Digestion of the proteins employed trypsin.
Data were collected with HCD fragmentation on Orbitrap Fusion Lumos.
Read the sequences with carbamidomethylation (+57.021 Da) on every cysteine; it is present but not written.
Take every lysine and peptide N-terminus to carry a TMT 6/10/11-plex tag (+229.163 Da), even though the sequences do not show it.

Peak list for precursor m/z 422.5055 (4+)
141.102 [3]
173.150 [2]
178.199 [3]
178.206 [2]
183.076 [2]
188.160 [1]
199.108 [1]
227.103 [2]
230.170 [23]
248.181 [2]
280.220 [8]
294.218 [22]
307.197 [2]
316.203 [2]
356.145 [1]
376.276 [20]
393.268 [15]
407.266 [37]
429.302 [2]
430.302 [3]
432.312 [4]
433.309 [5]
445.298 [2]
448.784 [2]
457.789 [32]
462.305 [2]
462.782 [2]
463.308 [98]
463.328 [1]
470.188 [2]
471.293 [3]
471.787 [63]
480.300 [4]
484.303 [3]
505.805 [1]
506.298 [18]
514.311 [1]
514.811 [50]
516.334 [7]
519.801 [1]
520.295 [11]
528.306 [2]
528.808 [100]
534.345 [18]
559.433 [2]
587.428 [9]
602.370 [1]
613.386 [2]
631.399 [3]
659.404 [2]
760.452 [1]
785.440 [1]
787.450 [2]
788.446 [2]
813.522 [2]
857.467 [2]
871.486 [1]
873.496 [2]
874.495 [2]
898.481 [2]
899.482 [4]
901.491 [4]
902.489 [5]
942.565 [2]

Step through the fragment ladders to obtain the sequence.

At charge 4+, a precursor m/z of 422.5055 gives a neutral mass of 1685.993 Da.

y ladder from the C-terminus, baseline water + proton = 19.018:
y1 376.276: +357.258 = K(+229.16)
y2 463.308: +87.032 = S
y3 534.345: +71.037 = A
y4 631.399: +97.054 = P
Remainder from the last y ion to MH+: 1055.60 = an unread stretch

Take a proton (1.007) as the start and read the b series from the N-terminus:
b1 587.428: +586.421 = K(+229.16) with the terminal +229.16
b3 813.522: +226.094 = a gap that may be E + P (this step gives no order)
b4 942.565: +129.043 = E

Across the two ladders, b 942.565 to the complement of y 631.399: 114.04 = N

Together the steps give K{226.094}ENPASK, with each open stretch written as its mass.

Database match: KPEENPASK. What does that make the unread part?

226.094 Da is PE, whose residues add up to 226.095.
Total: 1685.992 Da calculated, 1685.993 Da from the precursor.

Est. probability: 0.99
What each peak is: 528.808 -> b(5) 2+ | 463.308 -> y(2) | 471.787 -> b(4) 2+ | 407.266 -> b(3) 2+ | 230.170 -> tag ion | 294.218 -> b(1) 2+ | 376.276 -> y(1) | 534.345 -> y(3) | 520.295 -> b(5)-NH3 2+ | 587.428 -> b(1) | 516.334 -> y(3)-H2O | 631.399 -> y(4) | 559.433 -> a(1) | 942.565 -> b(4) | 227.103 -> int(PE) | 445.298 -> y(2)-H2O | 307.197 -> y(4)-H2O 2+ | 470.188 -> int(PEEN) | 813.522 -> b(3) | 316.203 -> y(4) 2+ | 462.782 -> b(4)-H2O 2+ | 613.386 -> y(4)-H2O | 199.108 -> int(PE-CO) | 519.801 -> b(5)-H2O 2+ | 356.145 -> int(PEE)